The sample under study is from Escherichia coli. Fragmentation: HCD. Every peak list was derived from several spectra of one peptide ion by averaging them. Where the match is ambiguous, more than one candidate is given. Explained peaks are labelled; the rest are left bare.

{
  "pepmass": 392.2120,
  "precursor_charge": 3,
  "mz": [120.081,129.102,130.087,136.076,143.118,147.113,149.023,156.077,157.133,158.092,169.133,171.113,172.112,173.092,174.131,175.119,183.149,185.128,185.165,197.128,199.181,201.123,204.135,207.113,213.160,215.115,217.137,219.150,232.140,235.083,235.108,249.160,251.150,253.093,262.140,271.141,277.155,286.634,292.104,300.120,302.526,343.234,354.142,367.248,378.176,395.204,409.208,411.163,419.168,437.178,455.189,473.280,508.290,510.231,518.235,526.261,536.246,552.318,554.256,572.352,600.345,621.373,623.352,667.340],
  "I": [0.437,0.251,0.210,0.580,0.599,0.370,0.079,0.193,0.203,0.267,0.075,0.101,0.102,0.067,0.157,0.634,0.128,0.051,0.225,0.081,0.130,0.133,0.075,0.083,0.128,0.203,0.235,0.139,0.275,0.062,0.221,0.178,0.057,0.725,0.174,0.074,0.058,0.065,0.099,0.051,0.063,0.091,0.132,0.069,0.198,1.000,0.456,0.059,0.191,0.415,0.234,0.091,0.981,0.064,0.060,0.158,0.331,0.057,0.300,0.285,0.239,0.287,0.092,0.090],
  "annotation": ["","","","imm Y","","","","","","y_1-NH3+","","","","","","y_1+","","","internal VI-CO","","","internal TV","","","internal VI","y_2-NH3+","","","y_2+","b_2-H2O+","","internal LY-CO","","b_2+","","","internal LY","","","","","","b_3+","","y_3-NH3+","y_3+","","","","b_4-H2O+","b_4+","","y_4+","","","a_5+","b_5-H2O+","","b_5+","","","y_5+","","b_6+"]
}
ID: HDTTVILYGR
Assignment confidence: 0.99
Calculated mass: 1173.6142 Da | Explained intensity: 55% | From protein: Thiosulfate sulfurtransferase YnjE (ynjE, P78067) | Protein's organism: Escherichia coli